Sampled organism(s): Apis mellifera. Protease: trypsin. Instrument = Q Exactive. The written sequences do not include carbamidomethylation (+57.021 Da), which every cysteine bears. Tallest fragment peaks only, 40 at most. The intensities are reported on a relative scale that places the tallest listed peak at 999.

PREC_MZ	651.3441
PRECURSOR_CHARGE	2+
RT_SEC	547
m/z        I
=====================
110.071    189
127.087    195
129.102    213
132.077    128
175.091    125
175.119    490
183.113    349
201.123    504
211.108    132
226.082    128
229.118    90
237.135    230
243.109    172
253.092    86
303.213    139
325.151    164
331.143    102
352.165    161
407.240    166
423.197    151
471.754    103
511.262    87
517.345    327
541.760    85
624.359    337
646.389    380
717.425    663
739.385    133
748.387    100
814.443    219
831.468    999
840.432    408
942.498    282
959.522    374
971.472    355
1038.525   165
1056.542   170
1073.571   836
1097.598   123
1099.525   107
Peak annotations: [(175.119, "y1"), (303.213, "y2"), (517.345, "y4"), (646.389, "y5"), (717.425, "y6"), (831.468, "y7"), (959.522, "y8"), (1073.571, "y9"), (229.118, "b2"), (814.443, "y7-NH3"), (942.498, "y8-NH3"), (471.754, "y8-NH3++"), (1056.542, "y9-NH3"), (211.108, "b2-H2O"), (325.151, "b3-H2O"), (201.123, "a2"), (243.109, "internal NQ")]
Best match: EVNQNAETLKR 99%
Modified residues: none
Theoretical neutral mass: 1300.6735 Da
Matched intensity: 59%
Cleavages seen: 8 of 10
Protein match: V-type proton ATPase subunit a (LOC727630, A0A7M7SQF7)
Location: 110-120
Protein's organism: Apis mellifera
Precursor neutral mass: 1300.674 Da